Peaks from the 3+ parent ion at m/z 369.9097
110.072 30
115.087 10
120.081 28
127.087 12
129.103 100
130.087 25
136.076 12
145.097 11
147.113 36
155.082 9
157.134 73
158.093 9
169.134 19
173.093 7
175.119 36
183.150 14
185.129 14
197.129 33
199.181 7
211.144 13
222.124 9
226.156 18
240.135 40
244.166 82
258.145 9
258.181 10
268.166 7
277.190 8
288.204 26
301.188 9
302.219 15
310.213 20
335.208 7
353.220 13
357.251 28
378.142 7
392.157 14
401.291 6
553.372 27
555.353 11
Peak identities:
129.103	y1-18
130.087	y1-17
147.113	y1
157.134	a2
185.129	b2
226.156	y2-18
244.166	y2
277.190	y5^2
310.213	int IPV
357.251	y3
553.372	y5
555.353	b5
Interpretation: AIEKIPVLPK
Confidence in the match: confident
Not ruled out: none close
PTMs: none
Formula: C53H94N12O13
Theoretical neutral mass: 1106.7063 Da
Intensity explained: 51%
Bond coverage: 5 of 9
From protein: NIMA-interacting protein TinC (NCU03125, Q7SFX0)
Precursor neutral mass: 1106.707 Da
Order not fixed by the main ion series: A1-I2, E3-I5, P6-V7

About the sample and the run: The origin of the sample is Neurospora crassa. The sample: strain: FGSC 2489; genotype: wild type; medium: Vogel's salts, pre-grown on 2% sucrose; treatment: D-galacturonic acid + L-rhamnose; dose: 1 mM each; time: 2 minute. The proteins underwent trypsin digestion. MS used: Q Exactive.